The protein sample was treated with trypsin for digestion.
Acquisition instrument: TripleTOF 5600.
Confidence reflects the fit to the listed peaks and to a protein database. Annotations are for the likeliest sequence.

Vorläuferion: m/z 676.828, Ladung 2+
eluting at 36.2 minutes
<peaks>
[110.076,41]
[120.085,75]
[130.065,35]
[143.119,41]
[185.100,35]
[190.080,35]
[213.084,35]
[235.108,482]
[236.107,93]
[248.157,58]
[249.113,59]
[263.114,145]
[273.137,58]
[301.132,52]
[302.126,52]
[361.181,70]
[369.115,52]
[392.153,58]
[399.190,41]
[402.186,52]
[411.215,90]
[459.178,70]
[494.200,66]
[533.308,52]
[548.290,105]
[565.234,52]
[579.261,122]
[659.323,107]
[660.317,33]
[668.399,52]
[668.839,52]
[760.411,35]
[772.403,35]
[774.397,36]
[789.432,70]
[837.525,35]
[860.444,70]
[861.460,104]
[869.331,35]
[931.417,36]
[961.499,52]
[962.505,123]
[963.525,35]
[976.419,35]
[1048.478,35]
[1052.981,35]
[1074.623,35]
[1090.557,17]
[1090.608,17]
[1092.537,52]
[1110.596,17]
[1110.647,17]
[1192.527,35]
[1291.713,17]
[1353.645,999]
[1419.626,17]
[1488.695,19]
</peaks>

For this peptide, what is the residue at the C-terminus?
Lysine (K).

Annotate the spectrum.
235.11 a(2), 659.32 y(5)-17, 548.29 y(4), 120.09 imm(F), 789.43 y(6), 392.15 b(3), 248.16 y(2), 961.50 y(8), 772.40 y(6)-17, 1090.56 y(9)

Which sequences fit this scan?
{"DFETAIQHYTK": "confident"}

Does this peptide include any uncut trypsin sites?
None.

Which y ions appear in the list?
y2, y4, y6, y8 and y9.

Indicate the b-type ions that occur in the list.
b3.